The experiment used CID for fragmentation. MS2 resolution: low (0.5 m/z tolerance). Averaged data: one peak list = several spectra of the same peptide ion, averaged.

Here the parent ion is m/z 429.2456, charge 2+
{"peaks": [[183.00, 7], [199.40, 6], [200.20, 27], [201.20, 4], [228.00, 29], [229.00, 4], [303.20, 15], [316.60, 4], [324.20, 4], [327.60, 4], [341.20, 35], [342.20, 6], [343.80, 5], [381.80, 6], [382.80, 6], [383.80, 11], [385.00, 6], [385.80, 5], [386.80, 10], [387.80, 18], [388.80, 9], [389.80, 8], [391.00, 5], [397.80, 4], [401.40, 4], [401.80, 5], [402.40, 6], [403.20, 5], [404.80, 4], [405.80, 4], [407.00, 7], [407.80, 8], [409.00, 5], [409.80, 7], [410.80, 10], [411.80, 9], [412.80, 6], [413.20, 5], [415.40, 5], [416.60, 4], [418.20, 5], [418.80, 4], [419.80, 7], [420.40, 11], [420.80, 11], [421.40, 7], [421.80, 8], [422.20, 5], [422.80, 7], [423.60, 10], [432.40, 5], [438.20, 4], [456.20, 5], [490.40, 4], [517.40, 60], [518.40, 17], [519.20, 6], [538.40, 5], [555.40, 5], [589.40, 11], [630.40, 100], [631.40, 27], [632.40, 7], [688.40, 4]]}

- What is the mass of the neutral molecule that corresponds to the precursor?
  Mass (neutral) 856.477 Da, computed as (m/z − 1.00728) × 2.

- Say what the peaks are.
  - a(2), 200.20
- y(3), 303.20
- b(3)-NH3, 324.20
- b(3), 341.20
- prec-H2O++, 420.40
- b(4), 456.20
- y(5), 517.40
- y(5) isotope, 518.40
- b(5)-NH3, 538.40
- b(5), 555.40
- y(6), 630.40
- y(6) isotope, 631.40

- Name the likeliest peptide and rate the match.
  NLIDVAGR
How sure: 95%

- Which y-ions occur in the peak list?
  y3, y5 and y6.

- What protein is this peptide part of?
  Presequence protease, mitochondrial (pitrm1, Q7ZVZ6), residues 986 to 993.